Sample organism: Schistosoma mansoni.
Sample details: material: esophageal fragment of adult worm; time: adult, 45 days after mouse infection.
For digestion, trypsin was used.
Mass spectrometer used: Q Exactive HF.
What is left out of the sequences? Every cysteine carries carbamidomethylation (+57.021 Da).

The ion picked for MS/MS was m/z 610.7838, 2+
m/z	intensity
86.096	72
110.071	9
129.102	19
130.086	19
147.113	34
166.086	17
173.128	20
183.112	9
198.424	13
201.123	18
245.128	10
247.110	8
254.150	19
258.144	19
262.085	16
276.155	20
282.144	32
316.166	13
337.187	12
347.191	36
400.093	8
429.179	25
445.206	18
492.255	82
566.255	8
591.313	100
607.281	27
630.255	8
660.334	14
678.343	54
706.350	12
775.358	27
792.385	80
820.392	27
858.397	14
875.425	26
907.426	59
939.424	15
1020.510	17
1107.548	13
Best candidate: (-17.03)-QAVM(+15.99)NSPFAEK
Match confidence: 99%
Not ruled out: nothing close
Mods: cyclisation to pyroglutamate on the N-terminus and oxidation on M4
Elemental formula: C53H81N13O18S
Monoisotopic mass: 1219.5543 Da
Precursor mass error: -1.0 ppm
Bond coverage: 7 of 10
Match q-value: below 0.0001
Precursor neutral mass: 1219.553 Da
Order taken from the database: Q1-V3, P7-F8
Peaks accounted for: 147.113 y1 | 276.155 y2 | 347.191 y3 | 591.313 y5 | 678.343 y6 | 792.385 y7 | 939.424 y8 | 282.144 b3 | 429.179 b4 | 630.255 b6 | 129.102 y1-H2O | 130.086 y1-NH3 | 258.144 y2-H2O | 660.334 y6-H2O | 775.358 y7-NH3 | 875.425 y8-CH4SO | 566.255 b6-CH4SO | 254.150 a3 | 245.128 int. PF | 247.110 int. VM(+15.99) | 262.085 int. M(+15.99)N | 316.166 int. PFA | 445.206 int. PFAE
Apparently also in the isolation window: LSLSNVDGPYR [z=2] - 201.123 b2 | 492.255 y4 | 607.281 y5 | 706.350 y6 | 820.392 y7 | 907.426 y8 | 1020.510 y9